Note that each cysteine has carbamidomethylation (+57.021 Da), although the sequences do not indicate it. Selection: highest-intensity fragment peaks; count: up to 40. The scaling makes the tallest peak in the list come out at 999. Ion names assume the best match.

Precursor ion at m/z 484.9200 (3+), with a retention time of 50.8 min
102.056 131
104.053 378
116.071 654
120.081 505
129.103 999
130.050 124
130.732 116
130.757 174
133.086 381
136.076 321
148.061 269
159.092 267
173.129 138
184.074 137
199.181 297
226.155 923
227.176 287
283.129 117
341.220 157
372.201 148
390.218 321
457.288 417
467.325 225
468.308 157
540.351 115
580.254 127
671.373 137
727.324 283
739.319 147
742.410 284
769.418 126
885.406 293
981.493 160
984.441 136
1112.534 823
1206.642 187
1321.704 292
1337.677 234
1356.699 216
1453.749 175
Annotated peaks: y1 +P = 116.07, y3 +PK = 341.22, y5 +AK = 540.35, y10 = 1321.70, b4 = 580.25, b5 +F = 727.32, b7 +WA = 984.44, b8 +K = 1112.53, b10 +PK = 1337.68, y2-18 = 226.16, imm E = 102.06, imm M = 104.05, imm F = 120.08, imm Y = 136.08, imm W = 159.09
Proposed sequence: MYREFWAKPKP
Confidence: 0.99
Mods: none; Chemical formula: C70H101N17O15S; Matched intensity: 47%; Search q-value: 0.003; Taxon: Homo sapiens

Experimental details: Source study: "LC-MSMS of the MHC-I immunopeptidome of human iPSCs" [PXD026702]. The specimen is from Homo sapiens. No protease was added before measurement. The experiment used Q Exactive HF as its mass spectrometer.